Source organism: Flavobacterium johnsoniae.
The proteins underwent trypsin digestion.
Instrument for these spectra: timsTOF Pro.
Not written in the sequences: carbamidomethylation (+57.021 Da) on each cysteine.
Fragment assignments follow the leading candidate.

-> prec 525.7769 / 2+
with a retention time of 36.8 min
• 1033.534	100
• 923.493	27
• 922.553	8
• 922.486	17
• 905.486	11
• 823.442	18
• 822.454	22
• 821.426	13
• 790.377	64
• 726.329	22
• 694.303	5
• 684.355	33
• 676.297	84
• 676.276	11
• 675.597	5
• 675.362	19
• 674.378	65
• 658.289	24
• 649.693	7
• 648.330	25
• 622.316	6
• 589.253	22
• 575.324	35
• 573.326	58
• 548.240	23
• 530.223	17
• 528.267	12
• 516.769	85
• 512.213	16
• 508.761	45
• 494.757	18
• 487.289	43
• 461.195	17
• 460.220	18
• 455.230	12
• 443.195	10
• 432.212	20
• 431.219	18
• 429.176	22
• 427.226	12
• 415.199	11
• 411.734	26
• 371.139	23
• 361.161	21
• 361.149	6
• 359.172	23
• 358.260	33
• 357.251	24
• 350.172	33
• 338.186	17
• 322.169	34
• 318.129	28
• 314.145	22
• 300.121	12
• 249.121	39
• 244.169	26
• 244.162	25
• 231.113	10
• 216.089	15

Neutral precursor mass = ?
1049.539 Da, where the mass equals 2 times (m/z − 1.00728).

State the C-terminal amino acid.
The residue is lysine (K).

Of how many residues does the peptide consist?
It has 9 residues.

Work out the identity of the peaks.
244.169 (y2+ +PK); 357.251 (y3+ +I); 573.326 (y5+ +SE); 674.378 (y6+ +T); 821.426 (y7+ +F); 922.486 (y8+ +T); 694.303 (b6+); 359.172 (b3-H2O+); 460.220 (b4-H2O+); 461.195 (b4-NH3+); 548.240 (b5-NH3+); 676.297 (b6-H2O+); 790.377 (b7-NH3+); 516.769 (prec-H2O++); 300.121 (TSE-H2O internal); 318.129 (TSE internal); 350.172 (TFT internal)

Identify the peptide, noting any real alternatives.
QTFTSEIPK (99%)

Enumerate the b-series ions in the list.
b6.